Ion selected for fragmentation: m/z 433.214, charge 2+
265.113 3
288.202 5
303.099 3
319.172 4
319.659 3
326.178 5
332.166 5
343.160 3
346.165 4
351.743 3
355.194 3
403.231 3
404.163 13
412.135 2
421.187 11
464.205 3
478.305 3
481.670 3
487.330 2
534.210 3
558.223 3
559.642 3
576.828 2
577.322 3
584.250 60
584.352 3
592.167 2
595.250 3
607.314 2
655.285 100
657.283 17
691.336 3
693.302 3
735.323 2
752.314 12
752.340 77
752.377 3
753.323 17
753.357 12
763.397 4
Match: IPAYMDR - 98%
Chemical formula: C38H60N10O11S
Monoisotopic mass: 864.4164 Da
Explained intensity: 64%
Backbone bonds with an ion: 4 of 6
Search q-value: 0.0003
From protein: Metal-dependent hydrolase (CCNA_01897, A0A0H3C7N9)
Protein positions: 108-114
Measured neutral mass: 864.413 Da
Fragment annotation: 421.187 [y3], 584.250 [y4], 655.285 [y5], 752.340 [y6], 404.163 [y3-NH3], 735.323 [y6-NH3]

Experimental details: The sample originates from Caulobacter vibrioides NA1000. Sample details: strain: NA1000; medium: PYE. Digestion of the proteins employed trypsin. Which instrument? timsTOF Pro.